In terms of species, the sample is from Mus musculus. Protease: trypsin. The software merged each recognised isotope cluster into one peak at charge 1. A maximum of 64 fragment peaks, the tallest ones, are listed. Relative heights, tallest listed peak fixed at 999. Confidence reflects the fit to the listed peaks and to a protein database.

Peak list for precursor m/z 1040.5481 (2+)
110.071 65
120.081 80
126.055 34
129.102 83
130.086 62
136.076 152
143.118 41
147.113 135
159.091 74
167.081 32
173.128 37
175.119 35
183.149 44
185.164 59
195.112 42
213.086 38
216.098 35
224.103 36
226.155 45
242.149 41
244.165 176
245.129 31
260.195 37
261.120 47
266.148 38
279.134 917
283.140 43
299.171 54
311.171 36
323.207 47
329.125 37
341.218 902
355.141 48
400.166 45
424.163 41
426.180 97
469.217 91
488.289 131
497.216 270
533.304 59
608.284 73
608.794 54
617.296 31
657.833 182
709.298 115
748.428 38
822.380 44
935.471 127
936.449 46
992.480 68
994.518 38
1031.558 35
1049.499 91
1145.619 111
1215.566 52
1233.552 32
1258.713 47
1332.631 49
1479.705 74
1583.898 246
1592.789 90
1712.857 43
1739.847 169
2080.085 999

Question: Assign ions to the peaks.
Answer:
147.113: y1+ +K
244.165: y2+ +P
341.218: y3+ +P
488.289: y4+ +F
748.428: y6+ +FI
1145.619: y11+
1258.713: y12+ +L
1583.898: y15+ +PDL
195.112: b2+ +PP
355.141: b3+ +C[Carbamidomethyl]
426.180: b4+ +A
497.216: b5+ +A
709.298: b7+ +PD
822.380: b8+ +L
935.471: b9+ +L
992.480: b10+ +G
1049.499: b11+ +G
1479.705: b15+
1592.789: b16+ +I
129.102: y1-H2O+
130.086: y1-NH3+
226.155: y2-H2O+
323.207: y3-H2O+
1215.566: b13-H2O+
1031.558: parent-H2O++
2080.085: parent+
213.086: int PD
245.129: int FP
329.125: int PC[Carbamidomethyl]A
400.166: int PC[Carbamidomethyl]AA
120.081: imm F

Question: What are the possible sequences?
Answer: PPC[Carbamidomethyl]AAPDLLGGPSVFIFPPK - 0.99

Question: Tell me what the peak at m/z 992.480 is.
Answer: The annotation at m/z 992.480 is b10+, which stands for the first 10 residues (PPCAAPDLLG), charge 1+.

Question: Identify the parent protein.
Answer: Ig gamma-2A chain C region secreted form (P01864), residues 115 to 134 (other genes whose proteins hold it: 4).

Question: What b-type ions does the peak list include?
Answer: b2, b3, b4, b5, b7, b8, b9, b10, b11, b15 and b16.

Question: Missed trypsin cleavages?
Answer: Missed cleavages: none.